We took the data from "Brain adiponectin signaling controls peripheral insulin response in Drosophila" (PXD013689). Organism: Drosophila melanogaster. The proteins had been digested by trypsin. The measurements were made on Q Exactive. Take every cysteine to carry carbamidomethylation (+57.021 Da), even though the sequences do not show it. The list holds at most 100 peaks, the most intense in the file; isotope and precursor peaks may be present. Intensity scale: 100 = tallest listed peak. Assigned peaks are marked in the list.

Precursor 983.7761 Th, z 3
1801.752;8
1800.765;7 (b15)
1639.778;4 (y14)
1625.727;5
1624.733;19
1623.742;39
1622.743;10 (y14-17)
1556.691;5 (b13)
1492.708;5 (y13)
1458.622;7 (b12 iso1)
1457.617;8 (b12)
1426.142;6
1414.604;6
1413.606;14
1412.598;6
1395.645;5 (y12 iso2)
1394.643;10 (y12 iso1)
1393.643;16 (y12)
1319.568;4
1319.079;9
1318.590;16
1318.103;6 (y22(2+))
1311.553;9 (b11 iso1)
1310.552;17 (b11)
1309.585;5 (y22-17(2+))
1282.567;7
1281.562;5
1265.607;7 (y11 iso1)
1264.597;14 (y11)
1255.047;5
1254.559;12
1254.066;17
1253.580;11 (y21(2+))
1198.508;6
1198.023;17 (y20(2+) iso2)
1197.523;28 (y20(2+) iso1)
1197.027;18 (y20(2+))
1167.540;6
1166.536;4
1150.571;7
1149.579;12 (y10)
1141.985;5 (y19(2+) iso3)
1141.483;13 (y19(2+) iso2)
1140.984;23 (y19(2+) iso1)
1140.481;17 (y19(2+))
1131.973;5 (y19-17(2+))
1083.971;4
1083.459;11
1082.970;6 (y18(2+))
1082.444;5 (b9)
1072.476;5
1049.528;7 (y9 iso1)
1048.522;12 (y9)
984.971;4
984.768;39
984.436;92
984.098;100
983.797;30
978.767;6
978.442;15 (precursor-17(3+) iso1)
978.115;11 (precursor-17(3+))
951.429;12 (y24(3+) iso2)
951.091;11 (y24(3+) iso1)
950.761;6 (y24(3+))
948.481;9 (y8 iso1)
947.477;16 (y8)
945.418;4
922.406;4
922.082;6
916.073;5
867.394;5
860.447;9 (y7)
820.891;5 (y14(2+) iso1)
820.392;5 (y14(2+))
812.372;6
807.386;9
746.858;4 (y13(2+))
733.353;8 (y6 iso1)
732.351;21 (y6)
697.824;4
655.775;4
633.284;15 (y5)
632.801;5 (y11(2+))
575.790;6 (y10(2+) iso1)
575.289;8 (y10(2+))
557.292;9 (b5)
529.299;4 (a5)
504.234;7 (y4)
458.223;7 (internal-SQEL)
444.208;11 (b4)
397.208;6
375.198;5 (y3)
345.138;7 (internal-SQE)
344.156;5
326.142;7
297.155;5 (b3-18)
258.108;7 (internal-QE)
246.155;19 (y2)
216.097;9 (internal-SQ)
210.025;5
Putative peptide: VSQELIDCDIDFVEDTTSKVEEEAR with a sodium ion in place of a proton (+21.982 Da); the site is not settled (90%)
Precursor neutral mass: 2948.306 Da